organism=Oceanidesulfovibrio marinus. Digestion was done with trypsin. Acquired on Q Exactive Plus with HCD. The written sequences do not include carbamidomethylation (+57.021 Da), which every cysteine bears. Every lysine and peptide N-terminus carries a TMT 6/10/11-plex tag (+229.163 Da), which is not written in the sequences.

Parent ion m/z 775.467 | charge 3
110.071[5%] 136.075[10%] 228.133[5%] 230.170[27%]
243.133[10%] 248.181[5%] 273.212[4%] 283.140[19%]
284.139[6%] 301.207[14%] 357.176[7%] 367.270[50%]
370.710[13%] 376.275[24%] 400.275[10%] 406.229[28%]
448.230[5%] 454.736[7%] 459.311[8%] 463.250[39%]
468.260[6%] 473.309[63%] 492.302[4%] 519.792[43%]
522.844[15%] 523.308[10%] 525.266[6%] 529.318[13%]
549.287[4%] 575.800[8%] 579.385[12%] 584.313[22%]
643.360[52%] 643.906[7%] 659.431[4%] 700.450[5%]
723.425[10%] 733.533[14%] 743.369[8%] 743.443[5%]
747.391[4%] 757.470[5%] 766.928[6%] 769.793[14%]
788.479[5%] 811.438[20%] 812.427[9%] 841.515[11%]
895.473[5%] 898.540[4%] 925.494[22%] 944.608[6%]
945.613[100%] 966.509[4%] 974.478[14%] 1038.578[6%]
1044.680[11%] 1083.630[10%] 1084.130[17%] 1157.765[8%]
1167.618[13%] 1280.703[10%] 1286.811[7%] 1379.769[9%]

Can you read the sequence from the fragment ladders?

Given a precursor m/z of 775.467 and a charge of 3+, the neutral mass equals 2323.379 Da.

y ladder from the C-terminus, baseline water + proton = 19.018:
y1 376.275: +357.257 = K(+229.16)
y2 733.533: +357.258 = K(+229.16)
y4 945.613: +212.080 = possibly D + P (order not shown)
y5 1044.680: +99.067 = V
y6 1157.765: +113.085 = L/I
y7 1286.811: +129.046 = E
From the last y ion to the whole peptide (MH+): 1037.58 = an unassigned stretch

From the N-terminus, the b series, with one proton (1.007) as its origin:
b1 301.207: +300.200 = A with the terminal +229.16
b2 400.275: +99.068 = V
b3 529.318: +129.043 = E
b4 643.360: +114.042 = N
b 925.494: +282.134 = an unassigned stretch
b 1038.578: +113.084 = L/I
b 1167.618: +129.040 = E
b 1280.703: +113.085 = L/I
b 1379.769: +99.066 = V

Partial sequence: AVEN<282.134>LELV<212.080>KK. Leu and Ile weigh the same, so both are written L.

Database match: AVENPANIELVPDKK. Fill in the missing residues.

The gap of 282.134 is PAN, calculated 282.133.
The gap of 212.080 is PD, calculated 212.080.
The peptide's calculated mass is 2323.372 Da.

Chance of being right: 0.99
Matched peaks: 376.28 [y1]; 733.53 [y2]; 367.27 [y2 2+]; 945.61 [y4]; 473.31 [y4 2+]; 1044.68 [y5]; 522.84 [y5 2+]; 1157.77 [y6]; 579.39 [y6 2+]; 1286.81 [y7]; 643.91 [y7 2+]; 700.45 [y8 2+]; 757.47 [y9 2+]; 841.52 [y11 2+]; 898.54 [y12 2+]; 301.21 [b1]; 400.28 [b2]; 529.32 [b3]; 643.36 [b4]; 925.49 [b7]; 1038.58 [b8]; 1167.62 [b9]; 1280.70 [b10]; 1379.77 [b11]; 273.21 [a1]; 769.79 [precursor-NH3 3+]; 228.13 [internal-NI]; 243.13 [internal-IE]; 283.14 [internal-NPA]; 357.18 [internal-NIE]; 525.27 [internal-PANIE]; 230.17 [tag ion]